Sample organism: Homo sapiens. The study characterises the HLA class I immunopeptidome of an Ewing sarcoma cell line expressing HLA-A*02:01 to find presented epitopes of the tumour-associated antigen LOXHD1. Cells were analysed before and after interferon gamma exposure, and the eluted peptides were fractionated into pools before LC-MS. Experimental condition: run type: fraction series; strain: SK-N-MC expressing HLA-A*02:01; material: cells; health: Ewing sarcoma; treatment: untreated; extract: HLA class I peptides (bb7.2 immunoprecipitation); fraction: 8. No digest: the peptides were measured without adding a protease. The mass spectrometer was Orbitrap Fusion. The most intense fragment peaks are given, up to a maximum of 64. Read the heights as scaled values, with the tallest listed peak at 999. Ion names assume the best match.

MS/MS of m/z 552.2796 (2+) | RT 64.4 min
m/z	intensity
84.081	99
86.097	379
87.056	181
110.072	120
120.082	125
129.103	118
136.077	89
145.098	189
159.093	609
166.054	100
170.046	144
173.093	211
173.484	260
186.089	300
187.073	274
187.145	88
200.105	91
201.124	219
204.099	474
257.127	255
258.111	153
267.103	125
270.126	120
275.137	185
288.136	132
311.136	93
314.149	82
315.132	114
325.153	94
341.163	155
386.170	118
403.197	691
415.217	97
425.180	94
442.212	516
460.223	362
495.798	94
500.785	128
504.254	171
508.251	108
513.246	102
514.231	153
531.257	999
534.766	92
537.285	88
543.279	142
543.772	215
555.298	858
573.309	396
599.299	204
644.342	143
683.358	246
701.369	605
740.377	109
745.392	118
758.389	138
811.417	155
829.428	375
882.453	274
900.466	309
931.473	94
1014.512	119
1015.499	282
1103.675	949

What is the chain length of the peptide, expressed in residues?
It contains 11 residues.

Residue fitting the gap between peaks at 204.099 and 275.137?
The residue matching the gap of 71.038 is alanine (A), residue mass 71.037.

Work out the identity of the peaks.
y6+ 531.26
b5-H2O+ 555.30
y5+ 403.20
Imm-W 159.09
b6+ 701.37
b4-H2O+ 442.21
y2+ 204.10
b5+ 573.31
Imm-L/I 86.10
b8+ 829.43
b4+ 460.22
b9+ 900.47
y2-H2O+ 186.09
y10-NH3+ 1015.50
y2-NH3+ 187.07
b9-H2O+ 882.45
y3-H2O+ 257.13
b6-H2O+ 683.36
p-NH3++ 543.77
b2+ 173.09
a2+ 145.10
y3+ 275.14
Imm-N 87.06
b3-H2O+ 341.16
b8-H2O+ 811.42
y3-NH3+ 258.11
y6-NH3+ 514.23
y7+ 644.34
p-H2O++ 543.28
b7+ 758.39
internal TW 288.14
internal TW-H2O 270.13
b10+ 1014.51
y8+ 745.39
y5-NH3+ 386.17
b7-H2O+ 740.38
y9+ 931.47
internal GAA 200.11
internal GAAN 314.15

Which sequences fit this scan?
ATWTIQGAANA, 0.99

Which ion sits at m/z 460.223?
Peak m/z 460.223 -> b4+: the first 4 residues (ATWT), charge 1+.

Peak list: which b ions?
b2, b4, b5, b6, b7, b8, b9 and b10.